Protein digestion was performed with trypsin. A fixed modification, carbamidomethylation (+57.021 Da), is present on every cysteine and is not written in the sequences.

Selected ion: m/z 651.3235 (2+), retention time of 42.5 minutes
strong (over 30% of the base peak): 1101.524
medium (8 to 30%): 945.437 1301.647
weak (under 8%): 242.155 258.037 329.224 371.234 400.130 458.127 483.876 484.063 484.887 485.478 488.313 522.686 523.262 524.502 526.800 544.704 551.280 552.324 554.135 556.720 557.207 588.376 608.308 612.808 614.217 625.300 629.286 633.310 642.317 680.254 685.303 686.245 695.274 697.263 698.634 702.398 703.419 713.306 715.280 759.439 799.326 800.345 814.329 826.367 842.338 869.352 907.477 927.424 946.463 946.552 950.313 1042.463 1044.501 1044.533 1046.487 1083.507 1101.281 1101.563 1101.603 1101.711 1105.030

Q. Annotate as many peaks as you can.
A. 371.234 = y3-H2O, 400.130 = int. GVY(ph), 488.313 = y4, 642.317 = parent-H2O 2+, 697.263 = b6-H2O, 702.398 = y6, 715.280 = b6, 814.329 = b7, 927.424 = y7-H2O, 945.437 = y7, 1042.463 = b9, 1044.501 = y8, 1083.507 = y9-H2O, 1101.524 = y9, 1301.647 = parent

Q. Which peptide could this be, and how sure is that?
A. SIGVY(ph)DVVELK (99%)

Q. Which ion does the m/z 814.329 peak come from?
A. The ion observed at m/z 814.329 is b7. It represents the first 7 residues (SIGVYDV), charge 1+.

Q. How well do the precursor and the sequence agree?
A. That is an error of +0.7 ppm, since the calculated m/z is 651.3231.

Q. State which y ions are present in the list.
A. y4, y6, y7, y8 and y9.

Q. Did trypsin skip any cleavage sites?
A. Zero.